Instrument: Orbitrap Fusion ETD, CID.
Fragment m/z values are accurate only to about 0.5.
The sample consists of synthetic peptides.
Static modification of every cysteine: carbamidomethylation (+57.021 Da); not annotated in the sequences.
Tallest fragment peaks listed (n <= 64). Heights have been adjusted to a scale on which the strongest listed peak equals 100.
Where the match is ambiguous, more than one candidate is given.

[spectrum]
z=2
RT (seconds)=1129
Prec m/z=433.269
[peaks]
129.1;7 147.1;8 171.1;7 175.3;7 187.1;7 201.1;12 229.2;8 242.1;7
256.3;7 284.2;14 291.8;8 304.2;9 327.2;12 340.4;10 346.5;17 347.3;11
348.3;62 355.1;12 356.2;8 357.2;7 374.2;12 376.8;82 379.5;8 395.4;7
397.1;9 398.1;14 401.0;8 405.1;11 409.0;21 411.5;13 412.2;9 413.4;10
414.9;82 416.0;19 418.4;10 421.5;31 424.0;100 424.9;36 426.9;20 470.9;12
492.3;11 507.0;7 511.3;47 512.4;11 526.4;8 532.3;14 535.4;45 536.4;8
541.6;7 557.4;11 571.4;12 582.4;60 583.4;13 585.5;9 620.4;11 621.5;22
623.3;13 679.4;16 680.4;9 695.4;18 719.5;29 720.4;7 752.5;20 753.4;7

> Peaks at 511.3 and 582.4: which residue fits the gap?
Subtraction gives 71.1, which matches the residue mass of alanine (A) (71.0).

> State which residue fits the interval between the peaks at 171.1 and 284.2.
Subtraction gives 113.1, which matches the residue mass of leucine or isoleucine (L/I) (113.1).

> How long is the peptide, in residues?
8 residues in total.

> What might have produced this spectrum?
LGLAHQVK
Match probability: 99%

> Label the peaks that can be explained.
129.1 -> y1-H2O | 147.1 -> y1 | 171.1 -> b2 | 229.2 -> y2-NH3 | 284.2 -> b3 | 291.8 -> y5(2+) | 348.3 -> y6(2+) | 374.2 -> y3 | 376.8 -> y7(2+) | 424.0 -> precursor-H2O(2+) | 492.3 -> b5 | 511.3 -> y4 | 512.4 -> y4 isotope | 582.4 -> y5 | 583.4 -> y5 isotope | 620.4 -> b6 | 695.4 -> y6 | 719.5 -> b7 | 720.4 -> b7 isotope | 752.5 -> y7 | 753.4 -> y7 isotope

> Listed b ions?
b2, b3, b5, b6 and b7.

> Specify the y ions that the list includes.
y1, y3, y4, y5, y6 and y7.